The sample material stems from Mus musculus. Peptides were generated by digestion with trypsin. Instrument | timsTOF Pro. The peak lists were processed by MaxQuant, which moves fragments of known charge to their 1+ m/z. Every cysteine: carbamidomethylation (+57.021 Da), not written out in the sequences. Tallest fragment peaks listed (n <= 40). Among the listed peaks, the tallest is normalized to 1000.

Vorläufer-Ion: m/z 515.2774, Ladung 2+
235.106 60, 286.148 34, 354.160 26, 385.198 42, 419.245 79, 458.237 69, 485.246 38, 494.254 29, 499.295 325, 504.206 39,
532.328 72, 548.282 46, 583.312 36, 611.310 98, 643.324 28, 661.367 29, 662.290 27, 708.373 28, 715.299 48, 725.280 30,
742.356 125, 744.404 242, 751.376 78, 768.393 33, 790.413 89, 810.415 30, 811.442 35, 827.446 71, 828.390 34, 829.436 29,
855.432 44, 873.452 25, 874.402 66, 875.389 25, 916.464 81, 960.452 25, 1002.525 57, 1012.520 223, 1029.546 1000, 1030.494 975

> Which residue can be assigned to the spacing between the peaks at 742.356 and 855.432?
The gap amounts to 113.076; the matching residue is leucine or isoleucine (L/I) at residue mass 113.084.

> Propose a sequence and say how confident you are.
REPVEMLR
Confidence: 0.99
Other possibilities: none in contention

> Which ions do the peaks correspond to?
286.148 b2 | 419.245 y3 | 548.282 y4 | 583.312 a5 | 611.310 b5 | 742.356 b6 | 744.404 y6 | 855.432 b7 | 873.452 y7 | 1029.546 p

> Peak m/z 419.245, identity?
The peak at m/z 419.245 is the ion y3, which here means the last 3 residues (MLR), charge 1+.

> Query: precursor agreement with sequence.
Referenced to the computed m/z of 515.2791, the error is -3.4 ppm.